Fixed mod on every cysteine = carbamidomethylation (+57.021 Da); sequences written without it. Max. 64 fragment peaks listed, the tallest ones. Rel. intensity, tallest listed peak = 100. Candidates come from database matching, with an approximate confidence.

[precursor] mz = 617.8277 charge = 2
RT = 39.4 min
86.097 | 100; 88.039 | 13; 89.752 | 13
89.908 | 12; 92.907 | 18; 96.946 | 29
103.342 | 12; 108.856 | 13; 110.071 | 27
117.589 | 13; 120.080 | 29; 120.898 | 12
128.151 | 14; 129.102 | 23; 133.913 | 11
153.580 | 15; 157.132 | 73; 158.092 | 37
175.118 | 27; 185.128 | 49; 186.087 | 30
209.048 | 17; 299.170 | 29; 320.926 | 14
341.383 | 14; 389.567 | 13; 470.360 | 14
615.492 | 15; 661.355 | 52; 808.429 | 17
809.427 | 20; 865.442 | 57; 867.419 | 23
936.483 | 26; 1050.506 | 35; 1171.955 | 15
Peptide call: AINAGFATTNVR (confidence 0.99)
Mods: none
Molecular formula: C53H87N17O17
Monoisotopic mass: 1233.6466 Da
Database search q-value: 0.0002
Source protein: Sortilin N-terminal domain-containing protein (NITMOv2_0612, A0A0K2G7W5)
Location: 286-297
Organism: Nitrospira moscoviensis
Measured neutral mass: 1233.641 Da
Assigned peaks: 86.10 -> imm. L/I, 120.08 -> imm. F, 157.13 -> a2, 158.09 -> y1-NH3, 175.12 -> y1, 185.13 -> b2, 186.09 -> int. NA, 299.17 -> b3, 661.36 -> y6, 808.43 -> y7, 865.44 -> y8, 936.48 -> y9

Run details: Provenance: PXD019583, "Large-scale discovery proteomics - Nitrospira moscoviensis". Organism(s): Nitrospira moscoviensis. Sample details: run type: fraction series; strain: M-1; genome: NZ_CP011801.1; material: cells; medium: NOB mineral salts medium with nitrite; setting: membrane bioreactor, steady state; extract: soluble protein fraction, high pH reversed-phase fractionated; fraction: high pH fraction 5. The sample was digested using trypsin. Measurements were performed with Q Exactive as the instrument.